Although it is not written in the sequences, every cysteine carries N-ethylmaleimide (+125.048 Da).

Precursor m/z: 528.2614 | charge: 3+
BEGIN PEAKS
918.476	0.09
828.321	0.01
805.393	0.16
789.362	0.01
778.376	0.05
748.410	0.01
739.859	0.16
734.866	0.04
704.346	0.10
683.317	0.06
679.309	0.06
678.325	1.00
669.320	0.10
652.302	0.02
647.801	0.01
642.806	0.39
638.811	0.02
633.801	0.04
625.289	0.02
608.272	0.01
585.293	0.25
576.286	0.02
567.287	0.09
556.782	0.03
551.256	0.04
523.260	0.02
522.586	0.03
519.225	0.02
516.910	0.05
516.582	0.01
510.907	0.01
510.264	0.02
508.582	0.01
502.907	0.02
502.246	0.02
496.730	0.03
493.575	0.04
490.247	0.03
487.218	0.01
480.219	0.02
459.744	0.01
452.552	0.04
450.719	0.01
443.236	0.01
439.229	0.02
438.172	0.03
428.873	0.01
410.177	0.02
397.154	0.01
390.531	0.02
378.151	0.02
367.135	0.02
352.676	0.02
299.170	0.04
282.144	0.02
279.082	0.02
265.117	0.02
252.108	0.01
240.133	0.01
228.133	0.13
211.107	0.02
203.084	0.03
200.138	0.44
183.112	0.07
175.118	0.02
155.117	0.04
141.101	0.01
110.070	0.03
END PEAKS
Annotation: 175.12 is y1+, 439.23 is y3+, 510.26 is y4+, 567.29 is y5+, 704.35 is y6+, 352.68 is y6++, 805.39 is y7+, 918.48 is y8+, 459.74 is y8++, 556.78 is y10++, 585.29 is y11++, 642.81 is y12++, 428.87 is y12+++, 678.33 is y13++, 452.55 is y13+++, 734.87 is y14++, 490.25 is y14+++, 228.13 is b2+, 299.17 is b3+, 778.38 is b8+, 576.29 is y11-H2O++, 633.80 is y12-H2O++, 669.32 is y13-H2O++, 211.11 is b2-NH3+, 282.14 is b3-NH3+, 200.14 is a2+, 522.59 is precursor-NH3+++, 252.11 is internal GGH, 265.12 is internal YT, 367.14 is internal DGGH, 110.07 is imm(H)
Ranking:
1. NLADGGHLTHGAYTR (99%)
PTMs: none
Calculated monoisotopic mass: 1581.7648 Da
Precursor mass error: -1.5 ppm
Explained intensity: 77%
From protein: glycine hydroxymethyltransferase (FGENESH: predicted gene_10.321, A0A0K3CKY5)
Residues: 134-148
Protein's organism: Rhodotorula toruloides
Stretches of unproven order: G6-H7, Y13-T14

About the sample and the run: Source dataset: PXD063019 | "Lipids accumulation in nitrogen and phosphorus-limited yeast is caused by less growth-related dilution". Species in the dataset: Yarrowia lipolytica and Rhodotorula toruloides. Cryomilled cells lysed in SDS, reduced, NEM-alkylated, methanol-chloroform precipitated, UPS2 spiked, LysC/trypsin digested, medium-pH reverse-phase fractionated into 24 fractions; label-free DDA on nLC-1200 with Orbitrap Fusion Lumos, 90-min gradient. Experimental condition: strain: IFO0880; material: cells; method: label-free data-dependent acquisition, Orbitrap Fusion Lumos. The proteins were cleaved with trypsin. Peptide fragmentation: HCD.